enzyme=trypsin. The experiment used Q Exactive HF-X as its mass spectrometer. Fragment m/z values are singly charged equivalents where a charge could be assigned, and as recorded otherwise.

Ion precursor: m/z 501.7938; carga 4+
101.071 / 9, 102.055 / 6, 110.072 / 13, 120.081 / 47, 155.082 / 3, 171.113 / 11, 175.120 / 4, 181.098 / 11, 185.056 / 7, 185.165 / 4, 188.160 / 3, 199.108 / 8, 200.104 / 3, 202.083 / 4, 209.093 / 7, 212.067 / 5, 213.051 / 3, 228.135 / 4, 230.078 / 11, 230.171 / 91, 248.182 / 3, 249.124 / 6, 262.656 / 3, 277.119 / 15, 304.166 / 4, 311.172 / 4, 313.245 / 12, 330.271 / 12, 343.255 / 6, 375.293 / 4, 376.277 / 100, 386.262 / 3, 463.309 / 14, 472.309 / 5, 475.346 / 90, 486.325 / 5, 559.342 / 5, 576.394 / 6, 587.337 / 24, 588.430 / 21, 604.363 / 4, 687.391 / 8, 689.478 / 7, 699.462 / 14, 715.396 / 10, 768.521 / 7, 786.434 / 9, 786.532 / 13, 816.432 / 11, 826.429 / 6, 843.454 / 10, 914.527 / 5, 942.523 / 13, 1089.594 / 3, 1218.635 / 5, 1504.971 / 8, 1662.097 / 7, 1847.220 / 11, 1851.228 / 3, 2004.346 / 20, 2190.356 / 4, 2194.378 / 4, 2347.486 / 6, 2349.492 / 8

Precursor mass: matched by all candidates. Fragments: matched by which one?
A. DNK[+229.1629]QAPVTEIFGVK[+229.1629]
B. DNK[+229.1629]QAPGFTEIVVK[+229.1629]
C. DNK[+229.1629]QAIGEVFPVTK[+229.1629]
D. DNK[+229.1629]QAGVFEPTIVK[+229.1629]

Which one? D, DNK[+229.1629]QAGVFEPTIVK[+229.1629].

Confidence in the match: 0.99
Peak identities: 101.071: Q immonium, 102.055: E immonium, 120.081: F immonium, 171.113: int PT-CO, 181.098: int PT-H2O, 199.108: int PT, 200.104: int QA, 202.083: a2, 212.067: b2-H2O, 213.051: b2-NH3, 228.135: int AGV, 230.078: b2, 230.171: intact tag, 249.124: int FE-CO, 277.119: int FE, 304.166: int GVF, 376.277: y1, 472.309: int NK[+229.1629], 475.346: y2, 486.325: int K[+229.1629]Q, 559.342: a3, 587.337: b3, 588.430: y3, 689.478: y4, 715.396: b4, 768.521: y5-H2O, 786.434: b5, 786.532: y5, 826.429: b6-NH3, 843.454: b6, 914.527: a7, 942.523: b7, 1089.594: b8, 1218.635: b9